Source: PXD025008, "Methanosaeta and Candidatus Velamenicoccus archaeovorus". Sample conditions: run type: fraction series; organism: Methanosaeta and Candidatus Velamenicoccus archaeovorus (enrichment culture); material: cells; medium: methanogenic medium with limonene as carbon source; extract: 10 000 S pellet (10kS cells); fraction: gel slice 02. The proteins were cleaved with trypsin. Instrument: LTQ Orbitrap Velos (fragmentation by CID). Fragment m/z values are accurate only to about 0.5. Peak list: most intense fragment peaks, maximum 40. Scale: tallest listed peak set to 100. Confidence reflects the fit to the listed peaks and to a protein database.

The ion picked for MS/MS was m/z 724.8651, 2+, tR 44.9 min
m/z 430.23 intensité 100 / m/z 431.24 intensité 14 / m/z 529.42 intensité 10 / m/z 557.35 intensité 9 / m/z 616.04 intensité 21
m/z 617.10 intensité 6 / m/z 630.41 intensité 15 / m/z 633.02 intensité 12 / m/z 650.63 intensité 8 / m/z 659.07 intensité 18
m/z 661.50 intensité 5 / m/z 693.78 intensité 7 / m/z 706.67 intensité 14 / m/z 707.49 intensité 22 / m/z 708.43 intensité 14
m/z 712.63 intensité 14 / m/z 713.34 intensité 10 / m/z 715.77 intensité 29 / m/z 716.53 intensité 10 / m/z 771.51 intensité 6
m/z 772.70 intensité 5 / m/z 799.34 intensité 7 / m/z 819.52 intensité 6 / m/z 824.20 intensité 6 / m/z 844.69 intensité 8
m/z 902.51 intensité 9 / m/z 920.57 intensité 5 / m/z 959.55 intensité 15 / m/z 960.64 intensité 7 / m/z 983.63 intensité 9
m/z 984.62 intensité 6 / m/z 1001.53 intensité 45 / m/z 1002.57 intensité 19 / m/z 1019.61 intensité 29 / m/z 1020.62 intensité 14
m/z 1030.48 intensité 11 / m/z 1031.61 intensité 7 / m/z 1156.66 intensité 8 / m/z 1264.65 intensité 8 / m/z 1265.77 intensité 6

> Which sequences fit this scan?
IASFADDVTVPADK
Confidence in the match: high, 99%

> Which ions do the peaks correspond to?
430.23 = y4, 431.24 = y4 13C, 529.42 = y5, 630.41 = y6, 633.02 = y12++, 715.77 = precursor-H2O++, 819.52 = b8, 902.51 = b9-H2O, 920.57 = b9, 959.55 = y9, 960.64 = y9 13C, 1001.53 = b10-H2O, 1002.57 = b10-H2O 13C, 1019.61 = b10, 1020.62 = b10 13C, 1030.48 = y10, 1031.61 = y10 13C, 1264.65 = y12, 1265.77 = y12 13C

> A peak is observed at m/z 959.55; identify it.
The signal at m/z 959.55 corresponds to y9, namely the last 9 residues (DDVTVPADK), charge 1+.

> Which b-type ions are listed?
b8, b9 and b10.

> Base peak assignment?
The m/z 430.23 peak is y4, meaning the last 4 residues (PADK), charge 1+.

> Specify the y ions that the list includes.
y4, y5, y6, y9, y10 and y12.